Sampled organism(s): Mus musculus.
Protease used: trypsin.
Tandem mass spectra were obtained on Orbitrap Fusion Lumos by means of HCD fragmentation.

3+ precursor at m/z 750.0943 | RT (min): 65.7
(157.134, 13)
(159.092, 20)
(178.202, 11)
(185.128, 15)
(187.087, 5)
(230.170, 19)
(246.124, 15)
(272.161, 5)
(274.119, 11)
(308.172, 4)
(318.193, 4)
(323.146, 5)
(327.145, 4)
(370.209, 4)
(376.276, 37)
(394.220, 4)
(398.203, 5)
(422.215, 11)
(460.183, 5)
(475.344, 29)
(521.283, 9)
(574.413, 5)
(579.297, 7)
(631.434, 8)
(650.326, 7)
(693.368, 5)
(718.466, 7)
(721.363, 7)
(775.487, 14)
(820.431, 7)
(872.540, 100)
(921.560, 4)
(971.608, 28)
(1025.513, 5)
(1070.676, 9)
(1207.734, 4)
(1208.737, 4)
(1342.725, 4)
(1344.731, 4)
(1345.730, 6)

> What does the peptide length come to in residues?
It contains 20 residues.

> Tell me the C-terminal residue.
Lysine (K).

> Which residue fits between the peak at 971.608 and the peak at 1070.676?
The distance between the peaks is 99.068, which fits the residue mass of valine (V), 99.068.

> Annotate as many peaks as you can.
y1 = 376.276 | y2 = 475.344 | y3 = 574.413 | y4 = 631.434 | y5 = 718.466 | y6 = 775.487 | y7 = 872.540 | y8 = 971.608 | y9 = 1070.676 | y10 = 1207.734 | b2 = 185.128 | b3 = 272.161 | a2 = 157.134 | internal SW-CO = 246.124 | internal SW = 274.119 | internal AHV = 308.172 | internal NAH = 323.146 | internal PGSGV = 398.203 | internal VNAH = 422.215 | internal SWAD = 460.183 | W immonium = 159.092 | whole tag = 230.170 | y10 isotope = 1208.737

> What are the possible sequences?
IASWADIVNAHVVPGSGVVK[+229.1629] (near certain)

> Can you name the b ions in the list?
b2 and b3.

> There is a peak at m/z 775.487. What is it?
The peak at m/z 775.487 comes from y6, that is, the last 6 residues (GSGVVK), charge 1+.

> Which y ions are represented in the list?
y1, y2, y3, y4, y5, y6, y7, y8, y9 and y10.

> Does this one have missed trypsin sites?
Zero.